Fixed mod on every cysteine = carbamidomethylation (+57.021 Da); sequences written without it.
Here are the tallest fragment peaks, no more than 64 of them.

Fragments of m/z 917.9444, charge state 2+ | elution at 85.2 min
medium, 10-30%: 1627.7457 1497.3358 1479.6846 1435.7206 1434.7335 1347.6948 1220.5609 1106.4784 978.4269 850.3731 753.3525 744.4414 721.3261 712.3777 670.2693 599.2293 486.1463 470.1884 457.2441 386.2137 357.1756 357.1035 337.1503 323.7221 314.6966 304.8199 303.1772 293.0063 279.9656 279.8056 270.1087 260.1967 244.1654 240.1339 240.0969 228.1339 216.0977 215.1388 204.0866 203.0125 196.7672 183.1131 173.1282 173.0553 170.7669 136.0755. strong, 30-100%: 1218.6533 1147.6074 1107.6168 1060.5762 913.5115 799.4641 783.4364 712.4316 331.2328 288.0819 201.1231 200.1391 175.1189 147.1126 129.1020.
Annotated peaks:
147.1126 → y1
260.1967 → y2
331.2328 → y3
712.4316 → y7
799.4641 → y8
913.5115 → y9
1060.5762 → y10
1147.6074 → y11
1218.6533 → y12
1347.6948 → y13
1434.7335 → y14
173.0553 → b2
288.0819 → b3
129.1020 → y1-H2O
470.1884 → b5-H2O
599.2293 → b6-H2O
670.2693 → b7-H2O
173.1282 → int. LS-CO
183.1131 → int. LS-H2O
201.1231 → int. LS
228.1339 → int. GVA
Plausible peptides: {"DGDLSEASFNSPQGVAIK": "confident, 99%"}
PTMs: none
Chemical formula: C78H123N21O30
Precursor mass error: -0.1 ppm
Cleavages seen: 13 of 17
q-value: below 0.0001
Measured neutral mass: 1833.874 Da
Residues the ladder does not order: D1-G2, P12-V15

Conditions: Organism of origin: Dicentrarchus labrax. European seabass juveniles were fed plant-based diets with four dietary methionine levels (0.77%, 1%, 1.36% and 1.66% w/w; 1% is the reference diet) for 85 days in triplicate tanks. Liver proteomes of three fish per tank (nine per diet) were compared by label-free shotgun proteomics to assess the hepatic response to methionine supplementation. enzyme=trypsin. The instrument used was Q Exactive.